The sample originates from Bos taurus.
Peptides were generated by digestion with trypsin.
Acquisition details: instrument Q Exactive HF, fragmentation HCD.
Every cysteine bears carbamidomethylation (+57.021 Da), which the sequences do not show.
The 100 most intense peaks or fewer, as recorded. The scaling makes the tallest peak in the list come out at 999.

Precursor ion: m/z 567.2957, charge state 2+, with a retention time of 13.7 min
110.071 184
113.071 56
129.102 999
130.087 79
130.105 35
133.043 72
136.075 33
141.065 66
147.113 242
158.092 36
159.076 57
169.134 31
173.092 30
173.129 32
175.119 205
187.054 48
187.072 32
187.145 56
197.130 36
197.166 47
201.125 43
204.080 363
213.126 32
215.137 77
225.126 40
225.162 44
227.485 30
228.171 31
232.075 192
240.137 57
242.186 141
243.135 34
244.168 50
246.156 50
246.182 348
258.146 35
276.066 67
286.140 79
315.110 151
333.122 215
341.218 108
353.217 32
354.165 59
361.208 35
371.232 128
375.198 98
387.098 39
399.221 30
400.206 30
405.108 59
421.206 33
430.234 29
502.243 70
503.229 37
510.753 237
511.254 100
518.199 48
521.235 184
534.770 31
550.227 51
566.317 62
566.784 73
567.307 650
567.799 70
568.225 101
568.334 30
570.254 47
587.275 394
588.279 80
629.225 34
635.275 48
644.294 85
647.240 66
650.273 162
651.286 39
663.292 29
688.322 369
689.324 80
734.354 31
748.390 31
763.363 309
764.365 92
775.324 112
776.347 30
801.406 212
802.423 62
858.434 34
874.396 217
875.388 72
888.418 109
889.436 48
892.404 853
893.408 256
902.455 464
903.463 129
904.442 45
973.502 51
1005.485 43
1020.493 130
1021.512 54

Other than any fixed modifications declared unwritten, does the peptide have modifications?
Nope.

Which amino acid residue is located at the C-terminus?
It is lysine (K).

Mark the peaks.
147.113  y1
246.182  y2
361.208  y3
521.235  y4
650.273  y5
763.363  y6
892.404  y7
1020.493  y8
510.753  y8++
242.186  b2
371.232  b3
888.418  b7
129.102  y1-H2O
130.087  y1-NH3
228.171  y2-H2O
503.229  y4-H2O
874.396  y7-H2O
875.388  y7-NH3
502.243  y8-NH3++
225.162  b2-NH3
353.217  b3-H2O
387.098  internal ECD-H2O
405.108  internal ECD
133.043  imm(C(cam))
130.105  y1-H2O M+1
511.254  y8++ M+1
764.365  y6 M+1
893.408  y7 M+1

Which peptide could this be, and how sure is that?
LKELECDVK (99%)
Further peaks fit a co-eluting peptide: CATITPDEAR/2 at m/z 567.27, with y1 175.119, b2 232.075, y2 246.156, b3 333.122, y3 375.198, y5 587.275, y6 688.322, y7 801.406, y8 902.455